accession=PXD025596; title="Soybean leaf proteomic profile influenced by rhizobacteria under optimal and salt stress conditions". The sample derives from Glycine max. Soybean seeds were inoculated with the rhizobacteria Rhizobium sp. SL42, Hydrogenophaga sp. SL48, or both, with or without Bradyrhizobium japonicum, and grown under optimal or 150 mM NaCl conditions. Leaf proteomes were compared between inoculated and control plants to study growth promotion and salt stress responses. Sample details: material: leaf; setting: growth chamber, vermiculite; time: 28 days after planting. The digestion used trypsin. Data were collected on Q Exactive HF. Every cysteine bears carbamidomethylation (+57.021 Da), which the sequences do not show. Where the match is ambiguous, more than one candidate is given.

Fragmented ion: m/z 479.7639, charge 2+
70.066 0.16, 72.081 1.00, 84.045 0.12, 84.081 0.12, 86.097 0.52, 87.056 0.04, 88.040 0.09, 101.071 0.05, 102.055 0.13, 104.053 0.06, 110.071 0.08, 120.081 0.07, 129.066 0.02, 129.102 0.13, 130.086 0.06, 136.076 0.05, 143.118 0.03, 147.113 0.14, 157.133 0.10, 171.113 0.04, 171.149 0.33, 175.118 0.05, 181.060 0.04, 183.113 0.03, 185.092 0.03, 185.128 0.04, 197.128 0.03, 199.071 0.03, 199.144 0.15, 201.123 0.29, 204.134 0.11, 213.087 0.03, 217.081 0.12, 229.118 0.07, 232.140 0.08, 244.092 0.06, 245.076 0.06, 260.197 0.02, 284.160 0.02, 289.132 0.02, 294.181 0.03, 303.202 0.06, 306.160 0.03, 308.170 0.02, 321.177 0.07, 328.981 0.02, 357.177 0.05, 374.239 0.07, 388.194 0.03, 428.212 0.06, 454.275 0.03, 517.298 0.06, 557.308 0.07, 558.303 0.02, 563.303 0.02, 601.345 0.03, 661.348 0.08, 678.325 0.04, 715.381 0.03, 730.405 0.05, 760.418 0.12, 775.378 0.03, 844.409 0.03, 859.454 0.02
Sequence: VEDQIAVGK
How sure: 99%
Also possible: none found
Precursor error: +0.1 ppm
Cleavages seen: 6 of 8
Neutral mass: 957.513 Da
Residues whose order the peaks leave open: D3-I5
Ion assignments:
70.066 0.16 "unassigned", 72.081 1.00 "Imm-V", 84.045 0.12 "Imm-E-H2O", 84.081 0.12 "Imm-K-NH3", 86.097 0.52 "Imm-L/I", 87.056 0.04 "unassigned", 88.040 0.09 "Imm-D", 101.071 0.05 "Imm-Q", 102.055 0.13 "Imm-E", 104.053 0.06 "unassigned", 110.071 0.08 "unassigned", 120.081 0.07 "unassigned", 129.066 0.02 "unassigned", 129.102 0.13 "y1-H2O", 130.086 0.06 "y1-NH3", 136.076 0.05 "unassigned", 143.118 0.03 "internal-AV-CO", 147.113 0.14 "y1", 157.133 0.10 "unassigned", 171.113 0.04 "internal-AV", 171.149 0.33 "unassigned", 175.118 0.05 "unassigned", 181.060 0.04 "unassigned", 183.113 0.03 "unassigned", 185.092 0.03 "unassigned", 185.128 0.04 "unassigned", 197.128 0.03 "unassigned", 199.071 0.03 "unassigned", 199.144 0.15 "unassigned", 201.123 0.29 "a2", 204.134 0.11 "y2", 213.087 0.03 "unassigned", 217.081 0.12 "internal-ED-CO", 229.118 0.07 "b2", 232.140 0.08 "unassigned", 244.092 0.06 "internal-DQ", 245.076 0.06 "internal-ED", 260.197 0.02 "unassigned", 284.160 0.02 "unassigned", 289.132 0.02 "unassigned", 294.181 0.03 "unassigned", 303.202 0.06 "y3", 306.160 0.03 "unassigned", 308.170 0.02 "unassigned", 321.177 0.07 "unassigned", 328.981 0.02 "unassigned", 357.177 0.05 "internal-DQI", 374.239 0.07 "y4", 388.194 0.03 "unassigned", 428.212 0.06 "internal-DQIA", 454.275 0.03 "unassigned", 517.298 0.06 "unassigned", 557.308 0.07 "unassigned", 558.303 0.02 "unassigned", 563.303 0.02 "unassigned", 601.345 0.03 "unassigned", 661.348 0.08 "unassigned", 678.325 0.04 "unassigned", 715.381 0.03 "unassigned", 730.405 0.05 "y7", 760.418 0.12 "unassigned", 775.378 0.03 "unassigned", 844.409 0.03 "unassigned", 859.454 0.02 "y8"
Likely co-fragmented peptide: LAPDEISSK (2+, m/z 480.26): 185.128: b2 | 321.177: y3 | 563.303: y5 | 678.325: y6 | 775.378: y7